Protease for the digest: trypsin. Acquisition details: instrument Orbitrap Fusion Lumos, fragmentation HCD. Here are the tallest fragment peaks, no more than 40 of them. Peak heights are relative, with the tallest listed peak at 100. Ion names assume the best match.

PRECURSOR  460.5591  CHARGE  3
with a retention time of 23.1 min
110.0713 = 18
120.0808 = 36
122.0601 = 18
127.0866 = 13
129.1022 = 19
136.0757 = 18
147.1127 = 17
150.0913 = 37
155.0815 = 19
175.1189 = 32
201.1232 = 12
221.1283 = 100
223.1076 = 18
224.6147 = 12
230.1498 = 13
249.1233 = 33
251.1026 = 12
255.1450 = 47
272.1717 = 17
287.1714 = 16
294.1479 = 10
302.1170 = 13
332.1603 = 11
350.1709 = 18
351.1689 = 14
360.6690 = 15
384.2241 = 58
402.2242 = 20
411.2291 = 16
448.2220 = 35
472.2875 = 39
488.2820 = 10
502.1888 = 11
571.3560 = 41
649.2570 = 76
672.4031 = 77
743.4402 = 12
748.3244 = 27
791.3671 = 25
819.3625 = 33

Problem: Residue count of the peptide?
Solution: Residue count: 12.

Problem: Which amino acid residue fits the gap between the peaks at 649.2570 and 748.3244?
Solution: They sit 99.0674 apart, and that matches valine (V) (residue mass 99.0684).

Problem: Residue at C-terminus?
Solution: Lysine (K)

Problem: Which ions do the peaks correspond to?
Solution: [(147.1127, "y1 +K"), (294.1479, "y2 +M(ox)"), (351.1689, "y3 +G"), (448.2220, "y4 +P"), (224.6147, "y4++"), (649.2570, "b5"), (748.3244, "b6 +V"), (819.3625, "b7 +A"), (129.1022, "y1-H2O"), (230.1498, "y2-CH4SO"), (287.1714, "y3-CH4SO"), (384.2241, "y4-CH4SO"), (791.3671, "a7"), (302.1170, "int. PGM(ox)"), (502.1888, "int. DRDD"), (120.0808, "F immonium")]

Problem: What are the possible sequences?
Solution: FDRDDVALPGM(ox)K - 0.99